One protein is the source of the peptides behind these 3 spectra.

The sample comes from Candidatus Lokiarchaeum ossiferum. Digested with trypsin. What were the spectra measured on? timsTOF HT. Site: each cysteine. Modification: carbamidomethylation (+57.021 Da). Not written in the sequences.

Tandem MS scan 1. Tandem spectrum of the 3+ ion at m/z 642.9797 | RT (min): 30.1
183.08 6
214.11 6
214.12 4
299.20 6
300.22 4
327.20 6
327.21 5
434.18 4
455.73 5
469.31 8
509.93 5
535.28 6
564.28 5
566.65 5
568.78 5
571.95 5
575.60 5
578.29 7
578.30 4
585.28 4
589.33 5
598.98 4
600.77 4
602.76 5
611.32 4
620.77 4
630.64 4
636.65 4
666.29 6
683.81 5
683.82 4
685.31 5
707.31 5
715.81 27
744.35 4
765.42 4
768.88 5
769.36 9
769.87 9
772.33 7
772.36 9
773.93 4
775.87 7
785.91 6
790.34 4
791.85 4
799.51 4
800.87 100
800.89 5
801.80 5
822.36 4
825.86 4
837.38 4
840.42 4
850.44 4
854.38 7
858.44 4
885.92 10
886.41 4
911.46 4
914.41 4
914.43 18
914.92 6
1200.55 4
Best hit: VGGIGITEPEHGSDAVNM(+15.99)K (99%)
Interpreted peaks:
| m/z | ion |
|---|---|
| 800.87 | y15(2+) |
| 715.81 | y13(2+) |
| 914.43 | y18(2+) |
| 885.92 | y17(2+) |
| 772.36 | y14(2+) |
| 578.29 | y5 |
| 327.20 | b4 |
| 707.31 | y13-17(2+) |
| 1200.55 | y11 |
| 683.82 | y13-64(2+) |
| 600.77 | y11(2+) |
| 837.38 | y8 |
| 214.12 | b3 |
| 791.85 | y15-18(2+) |

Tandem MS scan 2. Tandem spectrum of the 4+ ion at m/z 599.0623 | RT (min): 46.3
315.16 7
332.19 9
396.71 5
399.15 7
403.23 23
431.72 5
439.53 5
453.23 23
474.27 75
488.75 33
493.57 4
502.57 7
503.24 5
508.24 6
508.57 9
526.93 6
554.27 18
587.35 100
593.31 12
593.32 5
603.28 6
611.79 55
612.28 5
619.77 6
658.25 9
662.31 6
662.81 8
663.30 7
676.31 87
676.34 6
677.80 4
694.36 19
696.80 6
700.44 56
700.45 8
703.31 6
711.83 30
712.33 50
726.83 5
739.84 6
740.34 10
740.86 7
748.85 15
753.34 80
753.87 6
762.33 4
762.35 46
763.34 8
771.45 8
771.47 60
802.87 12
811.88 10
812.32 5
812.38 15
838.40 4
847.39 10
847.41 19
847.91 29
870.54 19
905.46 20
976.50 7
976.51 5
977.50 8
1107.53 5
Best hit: IHRGETPNAMDEATVAILAAQGK (99%)
Interpreted peaks:
| m/z | ion |
|---|---|
| 587.35 | y6 |
| 676.31 | b12(2+) |
| 753.34 | b14-18(2+) |
| 474.27 | y5 |
| 771.47 | y8 |
| 700.44 | y7 |
| 611.79 | b11(2+) |
| 712.33 | b13(2+) M+1 |
| 762.35 | b14(2+) |
| 488.75 | b9(2+) |
| 711.83 | b13(2+) |
| 453.23 | b8(2+) |
| 403.23 | y4 |
| 905.46 | b8 |
| 694.36 | b6 |
| 870.54 | y9 |
| 554.27 | b10(2+) |
| 812.38 | b15(2+) M+1 |
| 802.87 | b15-18(2+) |
| 593.31 | b5 |
| 811.88 | b15(2+) |
| 508.57 | b14(3+) |
| 658.25 | internal-PNAMDE |
| 977.50 | b9 M+1 |
| 976.50 | b9 |
| 315.16 | y3-17 |
| 603.28 | b11-17(2+) |
| 703.31 | b13-17(2+) |
| 1107.53 | b10 |
| 838.40 | b16-18(2+) |

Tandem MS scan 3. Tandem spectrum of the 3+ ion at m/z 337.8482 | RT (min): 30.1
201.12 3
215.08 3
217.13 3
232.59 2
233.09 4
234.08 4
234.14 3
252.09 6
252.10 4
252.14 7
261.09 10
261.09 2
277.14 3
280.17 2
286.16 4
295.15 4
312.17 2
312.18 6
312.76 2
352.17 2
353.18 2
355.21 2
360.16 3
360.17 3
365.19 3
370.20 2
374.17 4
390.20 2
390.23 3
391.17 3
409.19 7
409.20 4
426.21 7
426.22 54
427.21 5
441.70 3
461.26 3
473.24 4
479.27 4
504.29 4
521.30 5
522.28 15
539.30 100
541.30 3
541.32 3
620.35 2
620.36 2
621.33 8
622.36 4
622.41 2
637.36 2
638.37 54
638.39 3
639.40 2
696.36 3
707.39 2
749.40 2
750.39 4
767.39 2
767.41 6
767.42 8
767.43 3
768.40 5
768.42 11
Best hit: LMEVLGGHR (99%)
Interpreted peaks:
| m/z | ion |
|---|---|
| 539.30 | y5 |
| 426.22 | y4 |
| 638.37 | y6 |
| 522.28 | y5-17 |
| 767.42 | y7 |
| 409.19 | y4-17 |
| 312.18 | y2 |
| 295.15 | y2-17 |
| 374.17 | b3 |
| 750.39 | y7-17 |
| 473.24 | b4 |
| 217.13 | a2 |
| 360.16 | internal-MEV |
| 365.19 | internal-LGGH |
| 749.40 | y7-18 |

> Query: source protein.
Crotonobetainyl-CoA reductase (NEF87_001191, A0ABY6HN16).

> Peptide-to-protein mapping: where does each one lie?
VGGIGITEPEHGSDAVNMK (156-174), IHRGETPNAMDEATVAILAAQGK (350-372), LMEVLGGHR (414-422).

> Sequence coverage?
Residue count: 51 covered of 530 total (10%).